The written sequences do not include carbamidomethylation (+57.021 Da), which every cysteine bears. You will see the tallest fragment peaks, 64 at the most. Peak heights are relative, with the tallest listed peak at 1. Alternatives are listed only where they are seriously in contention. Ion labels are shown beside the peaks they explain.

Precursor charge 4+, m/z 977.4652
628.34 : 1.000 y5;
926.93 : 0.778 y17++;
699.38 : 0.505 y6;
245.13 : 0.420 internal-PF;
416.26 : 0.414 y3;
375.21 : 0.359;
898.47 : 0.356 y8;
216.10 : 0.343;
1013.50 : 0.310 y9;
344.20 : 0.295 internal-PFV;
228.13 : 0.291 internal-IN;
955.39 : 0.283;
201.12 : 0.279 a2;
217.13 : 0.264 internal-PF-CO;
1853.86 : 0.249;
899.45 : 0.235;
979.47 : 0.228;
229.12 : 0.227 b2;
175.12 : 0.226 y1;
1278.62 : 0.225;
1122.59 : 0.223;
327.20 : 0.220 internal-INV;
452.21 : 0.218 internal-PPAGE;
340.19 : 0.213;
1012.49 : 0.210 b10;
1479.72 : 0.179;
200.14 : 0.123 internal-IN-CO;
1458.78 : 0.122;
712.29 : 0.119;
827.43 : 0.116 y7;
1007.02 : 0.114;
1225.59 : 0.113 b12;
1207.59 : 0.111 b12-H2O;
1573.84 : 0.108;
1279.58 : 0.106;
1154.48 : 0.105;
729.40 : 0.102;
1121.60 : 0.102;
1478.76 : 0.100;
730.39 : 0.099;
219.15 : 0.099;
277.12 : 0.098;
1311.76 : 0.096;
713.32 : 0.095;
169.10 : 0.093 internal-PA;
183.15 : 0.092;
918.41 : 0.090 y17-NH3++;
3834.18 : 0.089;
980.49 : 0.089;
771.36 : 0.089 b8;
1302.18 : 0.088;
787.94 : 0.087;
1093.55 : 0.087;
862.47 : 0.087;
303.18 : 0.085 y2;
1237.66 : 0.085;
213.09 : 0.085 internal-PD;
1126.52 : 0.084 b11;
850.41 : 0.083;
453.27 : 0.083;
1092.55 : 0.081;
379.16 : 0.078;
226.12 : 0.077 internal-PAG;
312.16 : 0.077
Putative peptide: VEEADGGLQINVDEEPFVLPPAGEMEQDAQAPDLQR
ID confidence: strong
Modifications: none
Calculated monoisotopic mass: 3905.8265 Da
Cleavages seen: 14 of 35
Protein: 28S rRNA (cytosine(4447)-C(5))-methyltransferase (NOP2, P46087)
Position in protein: 203-238
Residues whose order the peaks leave open: V1-E2, E3-L8, Q9-I10, D13-L19, P20-Q27, P32-D33

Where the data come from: Origin (species): Homo sapiens. Recorded for this sample: strain: HEK-293; material: cells; method: Q Exactive shotgun LC-MS/MS. Enzyme: trypsin. The experiment used HCD for fragmentation.